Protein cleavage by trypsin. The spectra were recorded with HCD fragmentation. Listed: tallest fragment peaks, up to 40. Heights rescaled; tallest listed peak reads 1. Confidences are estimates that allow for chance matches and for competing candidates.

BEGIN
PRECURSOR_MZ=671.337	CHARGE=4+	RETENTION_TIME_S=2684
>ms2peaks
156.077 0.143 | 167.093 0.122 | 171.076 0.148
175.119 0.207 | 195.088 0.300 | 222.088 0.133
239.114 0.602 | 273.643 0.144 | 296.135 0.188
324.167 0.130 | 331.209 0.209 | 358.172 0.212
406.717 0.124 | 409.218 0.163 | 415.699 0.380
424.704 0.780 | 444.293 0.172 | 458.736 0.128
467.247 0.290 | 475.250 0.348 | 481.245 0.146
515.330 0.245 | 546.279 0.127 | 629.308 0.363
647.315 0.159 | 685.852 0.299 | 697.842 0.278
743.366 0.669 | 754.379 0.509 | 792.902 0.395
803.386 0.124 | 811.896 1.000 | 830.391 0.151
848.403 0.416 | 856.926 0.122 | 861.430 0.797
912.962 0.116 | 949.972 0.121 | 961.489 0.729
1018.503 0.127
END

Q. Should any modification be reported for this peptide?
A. Yes. To report: carbamidomethylation on C18.

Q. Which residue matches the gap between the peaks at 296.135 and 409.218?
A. Subtraction gives 113.083, which matches the residue mass of leucine or isoleucine (L/I) (113.084).

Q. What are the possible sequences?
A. THGIHTSNIVDLTQTDRC[Carbamidomethyl]LHARH (99%)

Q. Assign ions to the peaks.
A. [(156.077, "y1"), (167.093, "internal HG-CO"), (195.088, "internal HG"), (239.114, "b2"), (273.643, "b5++"), (296.135, "b3"), (324.167, "b6++"), (409.218, "b4"), (415.699, "b8-H2O++"), (424.704, "b8++"), (475.250, "y7++"), (481.245, "b9++"), (546.279, "b5"), (629.308, "b6-H2O"), (697.842, "y11++"), (754.379, "y12++"), (803.386, "y13-NH3++"), (811.896, "y13++"), (830.391, "b8-H2O"), (848.403, "b8"), (861.430, "y14++"), (961.489, "b9"), (1018.503, "y17++")]

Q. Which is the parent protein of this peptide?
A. Uterocalin (Q28388), residues 158 to 180.